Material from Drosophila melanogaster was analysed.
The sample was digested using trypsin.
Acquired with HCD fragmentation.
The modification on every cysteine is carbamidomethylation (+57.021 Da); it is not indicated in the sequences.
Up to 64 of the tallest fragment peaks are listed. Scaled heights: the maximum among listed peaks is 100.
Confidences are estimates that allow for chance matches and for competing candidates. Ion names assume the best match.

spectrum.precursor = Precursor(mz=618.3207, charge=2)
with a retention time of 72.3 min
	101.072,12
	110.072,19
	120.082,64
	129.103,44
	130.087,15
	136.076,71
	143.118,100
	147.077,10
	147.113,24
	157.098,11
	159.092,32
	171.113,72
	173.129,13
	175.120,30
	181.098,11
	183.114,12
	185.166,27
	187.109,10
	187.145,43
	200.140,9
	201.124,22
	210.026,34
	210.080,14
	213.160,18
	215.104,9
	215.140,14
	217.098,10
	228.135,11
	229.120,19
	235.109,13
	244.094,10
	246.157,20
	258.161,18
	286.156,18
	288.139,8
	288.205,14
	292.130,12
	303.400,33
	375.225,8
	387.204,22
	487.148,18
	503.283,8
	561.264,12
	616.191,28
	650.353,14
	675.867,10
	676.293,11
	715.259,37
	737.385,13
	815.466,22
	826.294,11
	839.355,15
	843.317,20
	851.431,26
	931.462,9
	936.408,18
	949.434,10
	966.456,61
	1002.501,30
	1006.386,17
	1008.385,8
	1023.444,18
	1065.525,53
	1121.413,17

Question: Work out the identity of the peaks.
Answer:
147.113  y(1) +K
375.225  y(3) +EV
503.283  y(4) +Q
650.353  y(5) +F
737.385  y(6) +S
851.431  y(7) +N
966.456  y(8) +D
1065.525  y(9) +V
171.113  b(2) +AV
129.103  y(1)-H2O
130.087  y(1)-NH3
949.434  y(8)-NH3
143.118  a(2)
101.072  immonium Q
120.082  immonium F

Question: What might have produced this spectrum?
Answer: AVVDNSFQEVK [high, 99%]

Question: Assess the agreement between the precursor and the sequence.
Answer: The calculated m/z is 618.3170, so the error is +6.0 ppm.